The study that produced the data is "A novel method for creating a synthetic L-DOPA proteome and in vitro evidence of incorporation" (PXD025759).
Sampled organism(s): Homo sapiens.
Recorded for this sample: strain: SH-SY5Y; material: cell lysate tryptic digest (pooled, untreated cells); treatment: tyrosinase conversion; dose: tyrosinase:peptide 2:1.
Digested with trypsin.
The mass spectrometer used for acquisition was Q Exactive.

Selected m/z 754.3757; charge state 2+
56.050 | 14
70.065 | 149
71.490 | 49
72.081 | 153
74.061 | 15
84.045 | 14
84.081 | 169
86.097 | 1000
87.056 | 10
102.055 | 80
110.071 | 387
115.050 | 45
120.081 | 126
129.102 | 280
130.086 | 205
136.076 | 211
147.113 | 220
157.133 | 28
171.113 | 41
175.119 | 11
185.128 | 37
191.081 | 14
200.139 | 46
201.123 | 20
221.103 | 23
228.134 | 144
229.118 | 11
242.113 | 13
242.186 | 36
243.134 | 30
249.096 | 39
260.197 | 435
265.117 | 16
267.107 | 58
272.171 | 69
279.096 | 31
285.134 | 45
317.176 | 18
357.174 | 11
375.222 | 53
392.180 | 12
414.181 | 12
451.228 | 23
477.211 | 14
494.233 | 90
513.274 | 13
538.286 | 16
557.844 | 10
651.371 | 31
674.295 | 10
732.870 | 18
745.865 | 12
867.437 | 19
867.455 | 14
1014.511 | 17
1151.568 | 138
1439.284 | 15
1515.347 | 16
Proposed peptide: [+43.0058]-ALEHFTDLYDIK
Match confidence: fairly high, 90%
Other candidates: -
Formula: C69H102N16O22
Calculated monoisotopic mass: 1506.7355 Da
Error: +0.9 ppm
Backbone bonds with an ion: 10 of 11
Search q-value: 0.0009
Protein: Clathrin heavy chain 1 (CLTC, Q00610)
Species: Homo sapiens
Precursor neutral mass: 1506.737 Da
Order not fixed by the main ion series: T6-D7
Annotated peaks:
147.113	y1
260.197	y2
375.222	y3
538.286	y4
651.371	y5
867.437	y7
1014.511	y8
1151.568	y9
115.050	b1
228.134	b2
357.174	b3
494.233	b4
129.102	y1-H2O
130.086	y1-NH3
242.186	y2-H2O
87.056	a1
200.139	a2
745.865	precursor-NH3(2+)
201.123	DL-CO internal
229.118	DL internal
243.134	LE internal
249.096	EH-H2O internal
267.107	EH internal
279.096	YD internal
285.134	HF internal
392.180	DLY internal
74.061	immonium T
84.045	immonium E-H2O
84.081	immonium K-NH3
86.097	immonium L/I
102.055	immonium E
110.071	immonium H
120.081	immonium F
136.076	immonium Y